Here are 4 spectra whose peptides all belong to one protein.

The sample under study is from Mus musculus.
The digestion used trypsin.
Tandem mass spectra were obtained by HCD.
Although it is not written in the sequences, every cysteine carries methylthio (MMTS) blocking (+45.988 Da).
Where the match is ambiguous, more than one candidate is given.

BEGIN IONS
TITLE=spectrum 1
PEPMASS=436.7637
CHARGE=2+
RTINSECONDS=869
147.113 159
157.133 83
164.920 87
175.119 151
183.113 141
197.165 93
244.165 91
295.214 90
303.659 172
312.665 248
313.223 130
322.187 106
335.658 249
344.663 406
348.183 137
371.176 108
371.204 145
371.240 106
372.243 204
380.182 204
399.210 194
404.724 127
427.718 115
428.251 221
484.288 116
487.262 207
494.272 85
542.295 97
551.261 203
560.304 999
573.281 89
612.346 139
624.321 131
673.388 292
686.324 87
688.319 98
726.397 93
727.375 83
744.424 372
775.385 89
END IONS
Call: KALPGTSAK 0.98
Assignments: {"147.11": "y1", "560.30": "y6", "673.39": "y7", "744.42": "y8", "313.22": "b3", "542.30": "y6-H2O", "183.11": "b2-NH3", "295.21": "b3-H2O", "428.25": "precursor-NH3(2+)"}

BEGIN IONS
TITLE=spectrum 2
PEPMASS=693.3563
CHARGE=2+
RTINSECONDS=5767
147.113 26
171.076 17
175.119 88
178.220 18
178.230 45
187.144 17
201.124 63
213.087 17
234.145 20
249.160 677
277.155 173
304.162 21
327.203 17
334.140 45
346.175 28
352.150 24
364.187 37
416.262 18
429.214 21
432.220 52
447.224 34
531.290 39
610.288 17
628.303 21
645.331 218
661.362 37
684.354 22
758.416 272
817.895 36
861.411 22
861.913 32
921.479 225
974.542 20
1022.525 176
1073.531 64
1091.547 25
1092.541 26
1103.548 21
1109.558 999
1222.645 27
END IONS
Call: YISTYINVQER 0.99
Assignments: {"175.12": "y1", "304.16": "y2", "432.22": "y3", "531.29": "y4", "645.33": "y5", "758.42": "y6", "921.48": "y7", "1022.53": "y8", "1109.56": "y9", "1222.65": "y10", "277.16": "b2", "364.19": "b3", "628.30": "b5", "1091.55": "y9-H2O", "1092.54": "y9-NH3", "346.18": "b3-H2O", "447.22": "b4-H2O", "610.29": "b5-H2O", "249.16": "a2", "684.35": "precursor-H2O(2+)", "201.12": "internal IS", "327.20": "internal INV", "334.14": "internal STY-H2O", "352.15": "internal STY"}

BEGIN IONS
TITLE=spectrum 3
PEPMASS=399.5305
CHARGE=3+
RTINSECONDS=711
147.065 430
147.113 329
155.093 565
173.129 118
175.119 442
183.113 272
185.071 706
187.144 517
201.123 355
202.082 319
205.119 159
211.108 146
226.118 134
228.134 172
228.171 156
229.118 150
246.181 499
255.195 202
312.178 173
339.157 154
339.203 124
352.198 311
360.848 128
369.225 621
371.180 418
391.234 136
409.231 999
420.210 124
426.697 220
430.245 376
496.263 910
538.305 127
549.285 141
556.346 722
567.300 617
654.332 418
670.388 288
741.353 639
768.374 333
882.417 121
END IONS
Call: LNSNNSASPHR 0.99
Assignments: {"175.12": "y1", "312.18": "y2", "409.23": "y3", "205.12": "y3(2+)", "496.26": "y4", "567.30": "y5", "654.33": "y6", "768.37": "y7", "882.42": "y8", "228.13": "b2", "549.29": "y5-H2O", "211.11": "b2-NH3"}

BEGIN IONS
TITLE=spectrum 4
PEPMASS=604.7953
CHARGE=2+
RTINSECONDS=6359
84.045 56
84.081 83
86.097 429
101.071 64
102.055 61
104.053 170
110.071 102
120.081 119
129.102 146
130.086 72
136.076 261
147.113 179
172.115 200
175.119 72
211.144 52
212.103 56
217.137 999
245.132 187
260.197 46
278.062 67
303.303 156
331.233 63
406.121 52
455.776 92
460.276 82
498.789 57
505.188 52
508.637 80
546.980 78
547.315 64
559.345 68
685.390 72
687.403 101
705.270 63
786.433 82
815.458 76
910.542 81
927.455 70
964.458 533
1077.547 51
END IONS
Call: MICQQVEAIK 0.99
Assignments: {"147.11": "y1", "260.20": "y2", "331.23": "y3", "460.28": "y4", "559.35": "y5", "687.40": "y6", "815.46": "y7", "964.46": "y8", "1077.55": "y9", "245.13": "b2", "129.10": "y1-H2O", "130.09": "y1-NH3", "217.14": "a2", "278.06": "internal CQ", "406.12": "internal CQQ", "505.19": "internal CQQV", "84.05": "imm(E-H2O)", "84.08": "imm(K-NH3)", "86.10": "imm(L/I)", "101.07": "imm(Q)", "102.06": "imm(E)", "104.05": "imm(M)"}

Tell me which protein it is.
E3 SUMO-protein ligase RanBP2 (Ranbp2, Q9ERU9).